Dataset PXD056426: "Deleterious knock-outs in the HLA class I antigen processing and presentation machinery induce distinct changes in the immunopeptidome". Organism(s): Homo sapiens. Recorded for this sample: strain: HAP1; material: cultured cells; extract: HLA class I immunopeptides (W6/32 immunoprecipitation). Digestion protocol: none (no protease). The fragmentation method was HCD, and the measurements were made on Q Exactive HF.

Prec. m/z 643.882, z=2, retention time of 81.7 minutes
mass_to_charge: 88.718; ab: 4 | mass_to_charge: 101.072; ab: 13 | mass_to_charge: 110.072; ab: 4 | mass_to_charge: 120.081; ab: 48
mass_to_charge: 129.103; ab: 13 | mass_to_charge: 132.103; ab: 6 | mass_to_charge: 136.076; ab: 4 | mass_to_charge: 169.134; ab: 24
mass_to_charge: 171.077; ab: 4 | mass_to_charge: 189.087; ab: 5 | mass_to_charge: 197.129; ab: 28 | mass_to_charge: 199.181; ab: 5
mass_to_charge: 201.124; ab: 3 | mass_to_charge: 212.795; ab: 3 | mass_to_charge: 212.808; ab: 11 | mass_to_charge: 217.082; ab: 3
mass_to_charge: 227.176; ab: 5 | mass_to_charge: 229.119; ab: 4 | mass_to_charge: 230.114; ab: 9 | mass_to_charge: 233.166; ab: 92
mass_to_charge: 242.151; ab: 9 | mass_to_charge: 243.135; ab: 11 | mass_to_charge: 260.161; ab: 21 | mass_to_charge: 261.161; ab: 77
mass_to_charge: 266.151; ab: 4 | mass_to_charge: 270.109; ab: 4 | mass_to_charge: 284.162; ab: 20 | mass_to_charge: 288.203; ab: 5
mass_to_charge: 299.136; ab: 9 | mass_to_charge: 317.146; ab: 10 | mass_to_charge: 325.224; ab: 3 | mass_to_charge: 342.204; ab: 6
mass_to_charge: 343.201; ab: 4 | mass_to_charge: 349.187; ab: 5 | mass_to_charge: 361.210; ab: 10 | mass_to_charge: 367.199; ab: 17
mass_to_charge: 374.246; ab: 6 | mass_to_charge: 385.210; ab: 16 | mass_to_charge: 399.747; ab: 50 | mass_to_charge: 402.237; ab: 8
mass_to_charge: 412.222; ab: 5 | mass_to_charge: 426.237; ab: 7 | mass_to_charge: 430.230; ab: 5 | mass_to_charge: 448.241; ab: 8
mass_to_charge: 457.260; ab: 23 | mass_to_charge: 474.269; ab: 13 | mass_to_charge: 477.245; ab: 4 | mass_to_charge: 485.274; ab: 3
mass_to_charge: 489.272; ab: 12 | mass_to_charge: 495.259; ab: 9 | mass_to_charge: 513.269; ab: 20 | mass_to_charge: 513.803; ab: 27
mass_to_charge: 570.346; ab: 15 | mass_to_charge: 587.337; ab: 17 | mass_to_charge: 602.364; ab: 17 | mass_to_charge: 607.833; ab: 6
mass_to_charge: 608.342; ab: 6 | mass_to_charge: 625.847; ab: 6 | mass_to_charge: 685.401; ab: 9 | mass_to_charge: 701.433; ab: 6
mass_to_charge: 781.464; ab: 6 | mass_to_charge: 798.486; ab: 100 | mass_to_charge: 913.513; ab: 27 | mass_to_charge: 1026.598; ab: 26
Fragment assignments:
ion	m/z
y7	798.486
a2	233.166
b2	261.161
y7 2+	399.747
immonium F	120.081
internal PV	197.129
y9 2+	513.803
y8	913.513
y9	1026.598
internal PV-CO	169.134
y8 2+	457.260
y5	602.364
y10 2+	570.346
y4	474.269
b4	489.272
b6	685.401
b3	374.246
y7-NH3	781.464
y6	701.433
y1	132.103
internal LLD	342.204
y2	288.203
internal LL	227.176
internal LL-CO	199.181
internal LD	229.119
internal PVK	325.224
internal LD-CO	201.124
Leading candidate: FLLDPVKGERL
How sure: confident
PTMs: none | Intensity explained: 67% | Backbone bonds with an ion: 9 of 10 | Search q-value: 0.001 | From protein: Plectin (PLEC, Q15149) | Species: Homo sapiens | Residues the ladder does not order: G8-E9